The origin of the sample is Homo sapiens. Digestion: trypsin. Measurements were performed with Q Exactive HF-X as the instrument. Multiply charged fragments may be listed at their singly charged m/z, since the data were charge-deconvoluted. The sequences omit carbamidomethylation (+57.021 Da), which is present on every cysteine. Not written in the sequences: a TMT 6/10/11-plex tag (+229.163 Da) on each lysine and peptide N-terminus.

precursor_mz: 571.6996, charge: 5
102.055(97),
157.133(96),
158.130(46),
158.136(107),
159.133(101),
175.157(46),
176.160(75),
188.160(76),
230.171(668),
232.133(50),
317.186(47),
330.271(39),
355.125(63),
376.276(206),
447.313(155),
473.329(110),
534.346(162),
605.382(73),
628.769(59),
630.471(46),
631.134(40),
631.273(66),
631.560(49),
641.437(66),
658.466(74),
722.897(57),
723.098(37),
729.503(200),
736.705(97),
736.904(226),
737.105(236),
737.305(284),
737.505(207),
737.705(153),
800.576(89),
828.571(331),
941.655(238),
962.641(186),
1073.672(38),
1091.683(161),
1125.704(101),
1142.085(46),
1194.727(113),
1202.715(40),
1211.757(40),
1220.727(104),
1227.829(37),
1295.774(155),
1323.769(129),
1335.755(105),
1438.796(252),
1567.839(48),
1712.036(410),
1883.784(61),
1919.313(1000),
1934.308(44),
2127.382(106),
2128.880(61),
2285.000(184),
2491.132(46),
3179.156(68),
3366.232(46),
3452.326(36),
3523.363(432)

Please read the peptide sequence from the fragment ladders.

The neutral mass is 2853.462 Da for the 5+ precursor at m/z 571.6996.

y ions read from the C-terminal end; the starting point is water plus a proton (19.018):
y1 376.276: +357.258 = K(+229.16)
y2 447.313: +71.037 = A
y3 534.346: +87.033 = S
y4 605.382: +71.036 = A
y5 962.641: +357.259 = K(+229.16)
y6 1091.683: +129.042 = E
y7 1220.727: +129.044 = E
y8 1335.755: +115.028 = D
What remains between the final y ion and the whole peptide (MH+)? 1518.71 = a stretch that the mass alone does not identify

b series read N-terminus first; origin at a proton (1.007):
b2 658.466: +657.459 = a gap that fits A + K(+229.16), after taking off the terminal +229.16 (order open)
b3 729.503: +71.037 = A
b4 828.571: +99.068 = V
b5 941.655: +113.084 = L/I

b 941.655 plus y 1335.755 differs from the neutral mass plus two protons by 578.07 = a stretch that the mass alone does not identify

What the steps support is <gap 657.459>AVL<gap 578.07>DEEKASAK; they leave the rest open. L = Leu or Ile.

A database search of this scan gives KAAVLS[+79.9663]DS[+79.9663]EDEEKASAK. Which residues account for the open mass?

657.459: [+229.1629]-K[+229.1629]A, 657.458 by calculation
578.07: S[+79.9663]DS[+79.9663]E, 578.066 by calculation
Peptide mass: 2853.459 Da (calculated).

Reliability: firm
Ions assigned: imm. E at 102.055, cleaved tag at 230.171, y1 at 376.276, y2 at 447.313, y3 at 534.346, y4 at 605.382, a2 at 630.471, b2-NH3 at 641.437, b2 at 658.466, b3 at 729.503, a4 at 800.576, b4 at 828.571, b5 at 941.655, y5 at 962.641, y6-H2O at 1073.672, y6 at 1091.683, b7-H3PO4 at 1125.704, y7-H2O at 1202.715, y7 at 1220.727, y8 at 1335.755